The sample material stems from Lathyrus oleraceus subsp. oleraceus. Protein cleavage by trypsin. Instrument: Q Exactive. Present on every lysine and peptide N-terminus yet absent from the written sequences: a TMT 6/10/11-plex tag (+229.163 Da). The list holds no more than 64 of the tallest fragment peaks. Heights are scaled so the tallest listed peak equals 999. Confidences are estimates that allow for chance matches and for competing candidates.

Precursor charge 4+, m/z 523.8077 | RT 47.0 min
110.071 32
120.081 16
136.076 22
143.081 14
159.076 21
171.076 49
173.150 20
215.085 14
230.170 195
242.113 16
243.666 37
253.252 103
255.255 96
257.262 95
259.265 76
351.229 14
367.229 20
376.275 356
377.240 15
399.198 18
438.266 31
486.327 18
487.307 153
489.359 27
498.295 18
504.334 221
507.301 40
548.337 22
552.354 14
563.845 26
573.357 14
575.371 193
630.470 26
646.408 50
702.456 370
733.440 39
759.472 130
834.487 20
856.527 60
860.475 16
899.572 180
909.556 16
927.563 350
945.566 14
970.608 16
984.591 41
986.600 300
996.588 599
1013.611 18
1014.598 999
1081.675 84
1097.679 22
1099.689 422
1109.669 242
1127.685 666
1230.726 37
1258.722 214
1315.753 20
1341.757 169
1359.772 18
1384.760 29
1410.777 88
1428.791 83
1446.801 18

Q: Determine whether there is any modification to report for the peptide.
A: None.

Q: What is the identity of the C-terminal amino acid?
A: K = lysine.

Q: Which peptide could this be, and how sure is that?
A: KDGPASLMTSAAQK (confident, 99%)

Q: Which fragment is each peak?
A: 1014.60 b6, 1127.69 b7, 996.59 b6-H2O, 1099.69 a7, 702.46 b2, 376.28 y1, 927.56 b5, 986.60 a6, 1109.67 b7-H2O, 504.33 y2, 1258.72 b8, 230.17 whole tag, 575.37 y3, 899.57 a5, 1341.76 b9-H2O, 487.31 y2-NH3, 759.47 b3, 1428.79 b10-H2O, 856.53 b4, 646.41 y4, 733.44 y5, 1230.73 a8, 159.08 int AS, 834.49 y6, 486.33 y2-H2O, 1446.80 b10, 1359.77 b9, 909.56 b5-H2O, 143.08 int AA

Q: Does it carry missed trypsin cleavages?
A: 1, located after K1.